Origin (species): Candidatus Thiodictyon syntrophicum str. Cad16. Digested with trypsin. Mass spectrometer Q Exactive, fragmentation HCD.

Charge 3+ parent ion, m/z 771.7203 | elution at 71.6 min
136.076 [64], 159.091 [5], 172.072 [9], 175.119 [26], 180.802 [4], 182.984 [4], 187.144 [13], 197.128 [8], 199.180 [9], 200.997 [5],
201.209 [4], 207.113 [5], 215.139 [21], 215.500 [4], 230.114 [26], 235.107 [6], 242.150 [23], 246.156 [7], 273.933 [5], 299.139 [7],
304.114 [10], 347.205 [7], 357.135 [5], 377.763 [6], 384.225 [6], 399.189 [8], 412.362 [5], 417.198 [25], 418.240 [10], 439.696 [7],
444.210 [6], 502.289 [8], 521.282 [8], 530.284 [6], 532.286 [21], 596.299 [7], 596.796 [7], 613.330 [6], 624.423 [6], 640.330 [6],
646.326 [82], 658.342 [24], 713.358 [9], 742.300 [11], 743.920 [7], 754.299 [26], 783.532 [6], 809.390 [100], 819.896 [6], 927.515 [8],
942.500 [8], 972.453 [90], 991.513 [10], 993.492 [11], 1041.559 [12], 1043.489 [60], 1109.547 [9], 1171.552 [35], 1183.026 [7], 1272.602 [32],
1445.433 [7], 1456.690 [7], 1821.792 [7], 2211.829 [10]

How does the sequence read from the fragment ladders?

The precursor is at m/z 771.7203, its charge is 3+, and its neutral mass is 2312.139 Da.

The y ladder begins at 19.018 (water plus a proton) and is read from the C-terminus:
y1 175.119: +156.101 = R
y2 246.156: +71.037 = A
y3 347.205: +101.049 = T
y4 418.240: +71.035 = A
y5 532.286: +114.046 = N
y6 646.326: +114.040 = N
y7 809.390: +163.064 = Y
y8 972.453: +163.063 = Y
y9 1043.489: +71.036 = A
y10 1171.552: +128.063 = Q
y11 1272.602: +101.050 = T
MH+ exceeds the last y ion by 1040.54, corresponding to an unread stretch

The b ions, taken from the N-terminus, build up from a proton (1.007):
b2 215.139: +214.132 = maybe L/I + T; order not shown
b4 417.198: +202.059 = maybe A + M, or C + V, or D + S; order not shown
b5 530.284: +113.086 = L/I
b6 658.342: +128.058 = Q
b 942.500: +284.158 = maybe Q + R; order not shown
b 1041.559: +99.059 = V

The steps fix [214.132][202.059]LQ[284.158]VTQAYYNNATAR, where a mass stands for residues that they leave open. Read L as L or I.

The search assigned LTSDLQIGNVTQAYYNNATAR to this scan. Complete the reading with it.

LT weighs 214.132, for the gap of 214.132.
SD weighs 202.059, for the gap of 202.059.
IGN weighs 284.148, for the gap of 284.158.
The peptide's calculated mass is 2312.140 Da.

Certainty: confident, 99%
Identified fragments: immonium Y (136.08), internal GN (172.07), y1 (175.12), a2 (187.14), b2-H2O (197.13), internal AY-CO (207.11), b2 (215.14), internal TQ (230.11), internal AY (235.11), internal LQ (242.15), y2 (246.16), internal TSD (304.11), y3 (347.21), internal IGNV (384.23), b4-H2O (399.19), b4 (417.20), y4 (418.24), internal SDLQ (444.21), a5 (502.29), b5 (530.28), y5 (532.29), b6-H2O (640.33), y6 (646.33), b6 (658.34), y7 (809.39), y15-NH3++ (819.90), b9 (942.50), y8 (972.45), b10 (1041.56), y9 (1043.49), y10 (1171.55), y11 (1272.60)